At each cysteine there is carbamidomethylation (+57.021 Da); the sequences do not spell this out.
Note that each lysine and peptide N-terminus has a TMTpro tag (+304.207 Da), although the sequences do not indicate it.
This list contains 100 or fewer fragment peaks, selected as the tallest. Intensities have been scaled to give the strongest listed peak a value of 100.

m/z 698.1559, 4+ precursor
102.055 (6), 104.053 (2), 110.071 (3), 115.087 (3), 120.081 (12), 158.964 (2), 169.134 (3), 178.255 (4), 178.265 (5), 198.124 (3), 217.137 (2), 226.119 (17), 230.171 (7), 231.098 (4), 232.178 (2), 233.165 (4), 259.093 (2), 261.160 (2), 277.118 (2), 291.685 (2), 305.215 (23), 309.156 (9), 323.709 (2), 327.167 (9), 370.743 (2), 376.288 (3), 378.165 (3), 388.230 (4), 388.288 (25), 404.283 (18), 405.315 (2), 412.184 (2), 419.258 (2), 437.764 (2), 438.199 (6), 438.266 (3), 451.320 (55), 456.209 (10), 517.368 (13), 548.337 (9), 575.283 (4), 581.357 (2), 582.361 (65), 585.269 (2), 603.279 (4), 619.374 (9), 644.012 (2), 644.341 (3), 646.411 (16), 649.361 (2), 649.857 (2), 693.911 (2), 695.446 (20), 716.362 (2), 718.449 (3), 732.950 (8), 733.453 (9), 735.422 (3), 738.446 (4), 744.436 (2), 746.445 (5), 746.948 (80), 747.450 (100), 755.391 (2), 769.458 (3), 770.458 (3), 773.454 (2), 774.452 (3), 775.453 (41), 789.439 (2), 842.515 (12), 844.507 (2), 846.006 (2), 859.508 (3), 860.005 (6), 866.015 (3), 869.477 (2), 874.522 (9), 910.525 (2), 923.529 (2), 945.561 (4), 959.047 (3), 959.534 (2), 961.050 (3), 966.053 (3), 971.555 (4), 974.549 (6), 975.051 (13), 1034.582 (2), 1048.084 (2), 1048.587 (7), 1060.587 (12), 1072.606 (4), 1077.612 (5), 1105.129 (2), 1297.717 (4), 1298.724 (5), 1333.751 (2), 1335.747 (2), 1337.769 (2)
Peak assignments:
102.055,imm. E
104.053,imm. M
120.081,imm. F
198.124,internal-PQ-CO
226.119,internal-PQ
231.098,internal-TE
233.165,internal-FL-CO
259.093,internal-EE
261.160,internal-FL
277.118,internal-EF
291.685,y2 2+
305.215,whole tag
309.156,internal-PQT-H2O
327.167,internal-PQT
376.288,a1
378.165,internal-TEF
404.283,b1
451.320,y1
456.209,internal-PQTE
517.368,b2
548.337,internal-DK
582.361,y2
603.279,internal-PQTEF
619.374,internal-ADK
646.411,b3
649.361,y8 2+
649.857,y8 2+ isotope
695.446,y3
716.362,internal-PQTEFL
746.948,b8 2+
747.450,b8 2+ isotope
773.454,internal-DKPQ
775.453,b4
842.515,y4
859.508,b10 2+
874.522,b5
945.561,b6
971.555,y5
974.549,b12 2+
975.051,b12 2+ isotope
1048.084,b13 2+
1060.587,b7
1072.606,y6
1297.717,y8
1298.724,y8 isotope
What it could be:
* VLEEVADKPQTEFLMK: 99%
Mods: only the fixed ones; Mass error: +2.8 ppm; Share of listed intensity explained: 76%; Cleavages seen: 14 of 15; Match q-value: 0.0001; Protein: Tripartite motif-containing protein 72 (Trim72, Q1XH17); Species: Mus musculus; Precursor neutral mass: 2788.594 Da

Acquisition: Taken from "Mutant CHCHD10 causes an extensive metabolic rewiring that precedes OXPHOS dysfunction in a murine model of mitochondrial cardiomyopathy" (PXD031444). The sample analysed here came from Mus musculus. Sample details: material: heart. The sample was digested using trypsin. Note that the data were acquired on Orbitrap Fusion Lumos with HCD fragmentation.